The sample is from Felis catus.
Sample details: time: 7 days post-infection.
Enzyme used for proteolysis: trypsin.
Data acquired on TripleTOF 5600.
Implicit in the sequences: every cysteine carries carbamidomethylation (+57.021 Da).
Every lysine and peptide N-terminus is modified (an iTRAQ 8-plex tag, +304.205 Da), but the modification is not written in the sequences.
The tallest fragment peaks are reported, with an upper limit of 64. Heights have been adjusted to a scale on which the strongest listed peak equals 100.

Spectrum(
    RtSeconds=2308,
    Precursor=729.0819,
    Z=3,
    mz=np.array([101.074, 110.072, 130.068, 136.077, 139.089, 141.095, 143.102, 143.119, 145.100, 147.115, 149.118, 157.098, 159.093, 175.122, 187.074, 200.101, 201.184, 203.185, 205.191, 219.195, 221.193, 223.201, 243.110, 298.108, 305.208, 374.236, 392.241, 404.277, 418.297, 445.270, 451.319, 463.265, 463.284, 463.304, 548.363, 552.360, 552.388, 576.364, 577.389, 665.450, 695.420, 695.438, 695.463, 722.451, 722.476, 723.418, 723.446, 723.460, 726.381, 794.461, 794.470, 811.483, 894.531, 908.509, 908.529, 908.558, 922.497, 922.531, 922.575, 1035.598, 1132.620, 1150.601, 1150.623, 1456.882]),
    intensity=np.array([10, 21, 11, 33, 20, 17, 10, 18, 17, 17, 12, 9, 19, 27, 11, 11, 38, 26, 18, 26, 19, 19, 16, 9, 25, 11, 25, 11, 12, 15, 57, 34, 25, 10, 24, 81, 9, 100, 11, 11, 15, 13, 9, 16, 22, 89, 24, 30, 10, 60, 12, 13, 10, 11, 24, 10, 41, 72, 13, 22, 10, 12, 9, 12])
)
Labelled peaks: {"200.101": "AQ internal", "243.110": "NQ internal", "392.241": "b1", "445.270": "b2-18", "451.319": "y1", "463.284": "b2", "548.363": "a3", "552.360": "y2", "576.364": "b3", "665.450": "y3", "695.438": "a4", "722.476": "y4", "723.418": "precursor-17^3+", "723.446": "b4", "794.470": "b5", "894.531": "a6", "908.529": "y6", "922.531": "b6", "1035.598": "b7", "1132.620": "b8-17", "1150.623": "y8"}
Shortlist:
1) SALFAQLNQGEGITK	99%
Mods: only the fixed ones; Cleavages seen: 12 of 14; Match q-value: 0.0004; Taxon: Felis catus; Observed mass: 2184.224 Da